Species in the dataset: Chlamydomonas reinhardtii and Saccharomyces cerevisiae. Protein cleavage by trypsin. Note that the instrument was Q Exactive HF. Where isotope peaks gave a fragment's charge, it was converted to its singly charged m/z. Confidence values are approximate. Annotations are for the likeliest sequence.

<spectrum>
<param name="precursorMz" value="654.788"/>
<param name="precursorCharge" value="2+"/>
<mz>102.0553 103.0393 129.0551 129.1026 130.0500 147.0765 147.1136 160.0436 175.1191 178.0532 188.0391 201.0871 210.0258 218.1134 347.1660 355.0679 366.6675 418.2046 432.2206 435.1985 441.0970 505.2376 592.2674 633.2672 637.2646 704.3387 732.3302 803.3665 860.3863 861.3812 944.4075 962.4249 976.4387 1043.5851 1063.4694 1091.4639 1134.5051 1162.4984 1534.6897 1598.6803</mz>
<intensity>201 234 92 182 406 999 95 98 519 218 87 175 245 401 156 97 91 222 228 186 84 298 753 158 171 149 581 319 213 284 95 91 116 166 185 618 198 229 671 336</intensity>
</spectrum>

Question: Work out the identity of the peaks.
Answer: 147.0765 is y1 | 218.1134 is y2 | 435.1985 is b3 | 732.3302 is b6 | 366.6675 is b6²⁺ | 861.3812 is b7 | 962.4249 is b8 | 1091.4639 is b9 | 1162.4984 is b10 | 130.0500 is y1-NH3 | 201.0871 is y2-NH3 | 944.4075 is b8-H2O | 704.3387 is a6 | 1063.4694 is a9 | 1134.5051 is a10 | 102.0553 is imm(E)

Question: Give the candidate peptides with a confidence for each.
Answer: DYRPAEETEAQ
ID confidence: near certain

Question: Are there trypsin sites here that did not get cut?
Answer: No missed cleavages.